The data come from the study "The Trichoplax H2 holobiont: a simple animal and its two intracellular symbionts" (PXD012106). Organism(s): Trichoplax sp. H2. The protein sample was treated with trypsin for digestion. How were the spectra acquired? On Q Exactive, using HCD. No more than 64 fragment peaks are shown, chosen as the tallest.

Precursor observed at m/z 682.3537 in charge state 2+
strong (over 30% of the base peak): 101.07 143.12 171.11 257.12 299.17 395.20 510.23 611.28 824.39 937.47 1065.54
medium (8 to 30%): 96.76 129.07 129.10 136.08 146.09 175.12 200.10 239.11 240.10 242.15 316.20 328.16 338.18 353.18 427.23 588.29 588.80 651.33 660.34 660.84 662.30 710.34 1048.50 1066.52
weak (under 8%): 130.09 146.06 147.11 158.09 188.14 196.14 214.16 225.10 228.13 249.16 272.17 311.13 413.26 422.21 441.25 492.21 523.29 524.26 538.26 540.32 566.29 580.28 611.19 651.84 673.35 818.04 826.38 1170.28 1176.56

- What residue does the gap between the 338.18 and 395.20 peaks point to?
  Between the peaks lies a gap of 57.02, matching glycine (G), for which the residue mass is 57.02.

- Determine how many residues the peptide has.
  It contains 12 residues.

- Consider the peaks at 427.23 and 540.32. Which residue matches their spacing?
  The peaks are 113.09 apart, matching leucine or isoleucine (L/I) with residue mass 113.08.

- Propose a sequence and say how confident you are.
  VAQQLNVTN(deam)GYR (0.99)

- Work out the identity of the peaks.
  175.12: y1, 338.18: y2, 395.20: y3, 510.23: y4, 611.28: y5, 710.34: y6, 824.39: y7, 937.47: y8, 1065.54: y9, 171.11: b2, 299.17: b3, 427.23: b4, 540.32: b5, 158.09: y1-NH3, 1048.50: y9-NH3, 524.26: y9-H2O²⁺, 1176.56: y10-NH3, 588.29: y10-H2O²⁺, 523.29: b5-NH3, 143.12: a2, 673.35: parent-H2O²⁺, 200.10: int. AQ, 214.16: int. QL-CO, 228.13: int. LN, 242.15: int. QL, 257.12: int. QQ, 328.16: int. AQQ, 441.25: int. AQQL, 101.07: Q immonium, 136.08: Y immonium, 588.80: y10-H2O²⁺ iso1

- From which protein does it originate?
  HIT domain-containing protein (TRIADDRAFT_35755, B3RU19, Trichoplax adhaerens), residues 84 to 95.

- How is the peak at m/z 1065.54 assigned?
  m/z 1065.54 = y9; the last 9 residues (QLNVTNGYR), charge 1+.

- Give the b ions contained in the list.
  b2, b3, b4 and b5.